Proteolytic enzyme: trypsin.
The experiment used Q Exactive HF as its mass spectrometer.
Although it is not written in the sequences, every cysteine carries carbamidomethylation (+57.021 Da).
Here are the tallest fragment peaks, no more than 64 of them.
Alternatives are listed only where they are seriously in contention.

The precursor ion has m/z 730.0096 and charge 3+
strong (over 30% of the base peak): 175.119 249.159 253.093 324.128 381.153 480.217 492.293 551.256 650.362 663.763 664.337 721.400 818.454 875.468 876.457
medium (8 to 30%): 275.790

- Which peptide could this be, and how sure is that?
  1. DHAGVALTEGSDCGPAGTGFLR, probability 0.99

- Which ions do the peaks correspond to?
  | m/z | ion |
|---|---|
| 818.454 | y8 |
| 175.119 | y1 |
| 551.256 | b6 |
| 650.362 | y6 |
| 253.093 | b2 |
| 664.337 | b7 |
| 875.468 | y9 |
| 721.400 | y7 |
| 324.128 | b3 |
| 480.217 | b5 |
| 381.153 | b4 |
| 492.293 | y4 |

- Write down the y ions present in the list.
  y1, y4, y6, y7, y8 and y9.

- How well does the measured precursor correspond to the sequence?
  With a calculated m/z of 730.0078, the error comes to +2.5 ppm.